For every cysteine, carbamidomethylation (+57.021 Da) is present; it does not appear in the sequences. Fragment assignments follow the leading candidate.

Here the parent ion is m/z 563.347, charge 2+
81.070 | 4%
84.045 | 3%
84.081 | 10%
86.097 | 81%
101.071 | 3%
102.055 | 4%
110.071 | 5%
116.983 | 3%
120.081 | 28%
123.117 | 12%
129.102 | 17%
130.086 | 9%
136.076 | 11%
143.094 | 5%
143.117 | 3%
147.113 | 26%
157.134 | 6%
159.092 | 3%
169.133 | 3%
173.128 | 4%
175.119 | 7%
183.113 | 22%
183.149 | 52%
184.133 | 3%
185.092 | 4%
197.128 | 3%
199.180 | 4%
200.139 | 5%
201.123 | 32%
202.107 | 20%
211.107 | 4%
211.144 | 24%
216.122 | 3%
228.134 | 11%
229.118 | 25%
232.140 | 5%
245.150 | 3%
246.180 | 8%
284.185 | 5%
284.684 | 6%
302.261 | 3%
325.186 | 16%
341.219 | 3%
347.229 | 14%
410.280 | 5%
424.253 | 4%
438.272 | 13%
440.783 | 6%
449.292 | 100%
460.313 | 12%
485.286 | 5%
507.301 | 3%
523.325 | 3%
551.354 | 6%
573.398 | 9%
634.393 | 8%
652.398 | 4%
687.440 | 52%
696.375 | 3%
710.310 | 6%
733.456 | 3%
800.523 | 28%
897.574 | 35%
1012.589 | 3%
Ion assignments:
147.11	y1 +K
246.18	y2 +V
347.23	y3 +T
460.31	y4 +L
573.40	y5 +I
687.44	y6 +N
800.52	y7 +L
897.57	y8 +P
449.29	y8^2+
229.12	b2 +LN(+0.98)
129.10	y1-18
130.09	y1-17
440.78	y8-17^2+
211.11	b2-18
201.12	a2
183.15	internal-PL-28
200.14	internal-LN-28
211.14	internal-PL
228.13	internal-LN
325.19	internal-PLN
341.22	internal-LNI
438.27	internal-PLNI
551.35	internal-PLNIL
652.40	internal-PLNILT
84.08	imm(K-17)
86.10	imm(L/I)
Hits: {"LN(+0.98)PLNILTVK": "confident"}
Monoisotopic mass: 1124.6805 Da; Intensity explained: 73%; Bonds covered: 8 of 9; From protein: NAD(P)-binding domain-containing protein (Esi_0120_0054, D7FIH3); Protein positions: 780-789; Organism: Ectocarpus siliculosus; Precursor neutral mass: 1124.679 Da

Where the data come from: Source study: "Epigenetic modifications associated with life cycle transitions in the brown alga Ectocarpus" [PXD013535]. The sample analysed here came from Ectocarpus siliculosus. Sample details: strain: Ec32; material: histones from isolated nuclei; extract: acid-extracted histones, SDS-PAGE gel band, protease digest. The digest was prepared with trypsin. The instrument was Q Exactive HF-X, and the fragmentation method was HCD.